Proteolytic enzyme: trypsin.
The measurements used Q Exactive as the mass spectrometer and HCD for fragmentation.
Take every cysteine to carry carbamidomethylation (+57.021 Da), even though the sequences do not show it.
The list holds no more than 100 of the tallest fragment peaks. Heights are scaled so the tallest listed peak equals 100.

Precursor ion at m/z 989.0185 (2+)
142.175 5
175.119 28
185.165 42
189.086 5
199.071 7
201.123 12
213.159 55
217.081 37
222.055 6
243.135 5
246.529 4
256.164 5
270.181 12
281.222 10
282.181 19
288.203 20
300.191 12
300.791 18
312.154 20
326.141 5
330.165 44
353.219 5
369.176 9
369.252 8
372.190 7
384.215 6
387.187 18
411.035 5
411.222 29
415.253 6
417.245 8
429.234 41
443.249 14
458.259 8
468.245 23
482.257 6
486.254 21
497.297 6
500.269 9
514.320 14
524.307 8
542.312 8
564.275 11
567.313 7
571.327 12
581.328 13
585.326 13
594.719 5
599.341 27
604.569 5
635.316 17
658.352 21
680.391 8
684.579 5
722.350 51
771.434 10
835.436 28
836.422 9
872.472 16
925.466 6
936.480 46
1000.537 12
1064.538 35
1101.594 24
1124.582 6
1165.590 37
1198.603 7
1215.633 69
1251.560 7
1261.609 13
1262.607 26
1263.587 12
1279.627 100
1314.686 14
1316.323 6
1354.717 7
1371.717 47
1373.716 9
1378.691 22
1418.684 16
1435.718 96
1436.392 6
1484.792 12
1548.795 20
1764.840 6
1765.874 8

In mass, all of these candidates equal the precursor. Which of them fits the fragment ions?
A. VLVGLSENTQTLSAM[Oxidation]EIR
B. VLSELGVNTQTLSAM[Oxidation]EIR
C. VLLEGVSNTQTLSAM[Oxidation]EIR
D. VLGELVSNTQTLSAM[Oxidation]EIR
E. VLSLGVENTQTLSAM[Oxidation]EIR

B. The b and y ions that match come to 13 for A, 19 for B, 12 for C, 13 for D and 13 for E.

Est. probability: 99%
Interpreted peaks:
* 175.119 = y1
* 185.165 = a2
* 189.086 = internal SE-CO
* 199.071 = internal SE-H2O
* 201.123 = internal LS
* 213.159 = b2
* 217.081 = internal SE
* 243.135 = internal EL
* 270.181 = internal LGV
* 282.181 = b3-H2O
* 288.203 = y2
* 300.191 = b3
* 312.154 = internal LSE-H2O
* 330.165 = internal LSE
* 372.190 = internal GVNT
* 387.187 = internal SELG
* 411.222 = b4-H2O
* 417.245 = y3
* 429.234 = b4
* 443.249 = internal LSEL
* 514.320 = a5
* 524.307 = b5-H2O
* 542.312 = b5
* 564.275 = y4
* 581.328 = b6-H2O
* 599.341 = b6
* 635.316 = y5
* 658.352 = y6-CH4SO
* 680.391 = b7-H2O
* 722.350 = y6
* 771.434 = y7-CH4SO
* 835.436 = y7
* 936.480 = y8
* 1000.537 = y9-CH4SO
* 1064.538 = y9
* 1101.594 = y10-CH4SO
* 1124.582 = b11-H2O
* 1165.590 = y10
* 1215.633 = y11-CH4SO
* 1261.609 = y11-H2O
* 1262.607 = y11-NH3
* 1279.627 = y11
* 1371.717 = y13-CH4SO
* 1378.691 = y12
* 1418.684 = y13-NH3
* 1435.718 = y13
* 1548.795 = y14